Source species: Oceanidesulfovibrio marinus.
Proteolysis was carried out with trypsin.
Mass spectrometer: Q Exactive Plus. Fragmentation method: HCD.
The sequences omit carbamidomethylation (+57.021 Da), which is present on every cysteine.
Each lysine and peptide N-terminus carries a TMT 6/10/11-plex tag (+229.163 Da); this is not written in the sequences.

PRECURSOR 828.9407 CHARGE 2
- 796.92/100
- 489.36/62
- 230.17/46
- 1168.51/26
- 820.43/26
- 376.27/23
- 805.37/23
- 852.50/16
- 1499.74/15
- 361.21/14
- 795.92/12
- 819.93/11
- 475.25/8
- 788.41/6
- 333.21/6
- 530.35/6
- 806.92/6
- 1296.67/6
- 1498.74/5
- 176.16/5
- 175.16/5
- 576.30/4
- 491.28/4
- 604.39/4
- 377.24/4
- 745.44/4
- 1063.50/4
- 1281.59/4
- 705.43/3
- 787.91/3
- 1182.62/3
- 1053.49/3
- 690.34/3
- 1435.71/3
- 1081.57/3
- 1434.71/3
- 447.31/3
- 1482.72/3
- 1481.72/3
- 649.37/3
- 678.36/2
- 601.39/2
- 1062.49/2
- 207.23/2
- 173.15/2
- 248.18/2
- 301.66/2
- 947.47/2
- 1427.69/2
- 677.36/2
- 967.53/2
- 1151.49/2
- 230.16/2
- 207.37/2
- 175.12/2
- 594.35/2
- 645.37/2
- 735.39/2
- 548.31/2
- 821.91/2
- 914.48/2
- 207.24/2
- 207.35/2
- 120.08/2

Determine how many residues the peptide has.
A total of 10 residues.

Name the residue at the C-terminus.
It is lysine (K).

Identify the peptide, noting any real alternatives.
MNTNDFTDLK
Confidence: almost certain, 99%
Next best: none

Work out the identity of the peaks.
imm. F	120.08
cleaved tag	230.17
a1	333.21
b1	361.21
y1	376.27
b2	475.25
y2	489.36
a3	548.31
b3	576.30
y3	604.39
b4	690.34
y4	705.43
b5	805.37
parent-H2O^2	819.93
parent-NH3^2	820.43
y5	852.50
y6	967.53
b7	1053.49
y7	1081.57
b8-NH3	1151.49
b8	1168.51
y8	1182.62
b9	1281.59
y9	1296.67

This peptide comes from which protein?
Alanine--glyoxylate aminotransferase family protein (E8L03_19255, A0ABX6NMI2), residues 1 to 10; number of other genes with the same peptide: 1.

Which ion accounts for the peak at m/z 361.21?
Peak m/z 361.21 -> b1: the first residue (M), charge 1+.

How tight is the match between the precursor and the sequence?
The calculated m/z equals 828.9370; accordingly, the error equals +4.5 ppm.